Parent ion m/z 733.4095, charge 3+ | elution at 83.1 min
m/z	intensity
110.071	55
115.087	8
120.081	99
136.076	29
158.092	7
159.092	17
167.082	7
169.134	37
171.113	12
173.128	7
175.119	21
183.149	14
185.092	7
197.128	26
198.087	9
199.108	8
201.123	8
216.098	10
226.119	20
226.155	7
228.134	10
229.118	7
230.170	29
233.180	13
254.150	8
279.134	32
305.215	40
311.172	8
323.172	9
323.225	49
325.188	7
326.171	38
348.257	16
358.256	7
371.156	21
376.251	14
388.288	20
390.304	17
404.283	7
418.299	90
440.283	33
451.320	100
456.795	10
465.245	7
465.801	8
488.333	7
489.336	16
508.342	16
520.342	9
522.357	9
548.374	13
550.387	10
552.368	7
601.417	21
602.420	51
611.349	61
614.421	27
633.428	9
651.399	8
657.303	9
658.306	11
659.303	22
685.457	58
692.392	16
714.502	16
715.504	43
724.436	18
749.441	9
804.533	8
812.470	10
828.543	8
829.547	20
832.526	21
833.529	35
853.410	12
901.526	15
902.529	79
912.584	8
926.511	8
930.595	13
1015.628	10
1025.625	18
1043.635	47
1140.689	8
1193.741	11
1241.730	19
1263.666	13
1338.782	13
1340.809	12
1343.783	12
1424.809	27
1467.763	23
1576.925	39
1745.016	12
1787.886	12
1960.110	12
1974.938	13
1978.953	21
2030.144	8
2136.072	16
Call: (tmtpro)-IPVAFPTGDANSLC(cam)K(tmtpro)
How sure: 0.99
Mods: a TMTpro tag on the N-terminus, carbamidomethylation on C14 and a TMTpro tag on K15
Chemical formula: C86[13C]14H162N20[15N]4O28S
Calculated monoisotopic mass: 2197.2062 Da
Error: +0.2 ppm
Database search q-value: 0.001
From protein: DmX-like protein 1 (Dmxl1, A0A8I5ZU67)
Protein positions: 530-544
Protein's organism: Rattus norvegicus
Neutral mass: 2197.207 Da
Order not shown by the fragments: P2-V3, P6-S12
Fragment annotation: 120.081 is imm F, 305.215 is tag ion, 371.156 is internal PTGD, 390.304 is a1, 418.299 is b1, 451.320 is y1, 611.349 is y2, 614.421 is b3, 685.457 is b4, 724.436 is y3, 804.533 is a5, 832.526 is b5

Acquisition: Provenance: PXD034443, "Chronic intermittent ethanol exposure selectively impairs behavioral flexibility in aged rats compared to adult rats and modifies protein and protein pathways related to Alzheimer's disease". Sample from Rattus norvegicus. Conditions of this sample: material: hippocampus; time: young adult (8 weeks old at start); tmt mix: ethanol gavage and water gavage rats; fraction: 14. Digestion enzyme: trypsin. MS used: Q Exactive HF.